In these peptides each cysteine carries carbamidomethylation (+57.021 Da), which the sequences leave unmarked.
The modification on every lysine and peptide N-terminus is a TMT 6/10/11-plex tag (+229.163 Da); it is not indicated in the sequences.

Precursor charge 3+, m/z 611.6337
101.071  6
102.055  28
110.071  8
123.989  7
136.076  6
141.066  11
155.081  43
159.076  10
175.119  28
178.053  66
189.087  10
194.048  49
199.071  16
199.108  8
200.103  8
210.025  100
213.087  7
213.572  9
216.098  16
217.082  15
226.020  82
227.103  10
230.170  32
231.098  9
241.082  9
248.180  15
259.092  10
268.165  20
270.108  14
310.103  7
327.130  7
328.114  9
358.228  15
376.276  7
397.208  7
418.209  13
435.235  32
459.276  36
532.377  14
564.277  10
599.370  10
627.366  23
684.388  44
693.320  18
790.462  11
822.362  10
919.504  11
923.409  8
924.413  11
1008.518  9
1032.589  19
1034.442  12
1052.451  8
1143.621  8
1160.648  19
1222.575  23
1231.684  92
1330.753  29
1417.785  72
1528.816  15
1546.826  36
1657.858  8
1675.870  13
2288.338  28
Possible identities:
1) QTPAGPETEEEPYR (very strong, 99%)
Modifications: only the fixed ones
Molecular formula: C76[13C]4H122N19[15N]O29
Theoretical neutral mass: 1831.8791 Da
Error: +0.1 ppm
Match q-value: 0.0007
From protein: Metaxin-1 (MTX1, Q13505)
Fragment assignments:
175.119  y1
435.235  y3
564.277  y4
693.320  y5
822.362  y6
923.409  y7
1052.451  y8
358.228  b1
459.276  b2
627.366  b4
684.388  b5
418.209  y3-NH3
1034.442  y8-H2O
599.370  a4
101.071  Q immonium
102.055  E immonium
136.076  Y immonium
230.170  tag ion

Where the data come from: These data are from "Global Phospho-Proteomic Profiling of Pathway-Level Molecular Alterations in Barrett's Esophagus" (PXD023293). Species of origin: Homo sapiens. Sample details: material: esophageal biopsy; multiplexed: Barrett's esophagus, paired adjacent normal and non-Barrett's control biopsies. Peptides were generated by digestion with trypsin. Note that the instrument was Q Exactive HF-X. Charge deconvolution was applied to those fragments whose charge was readable.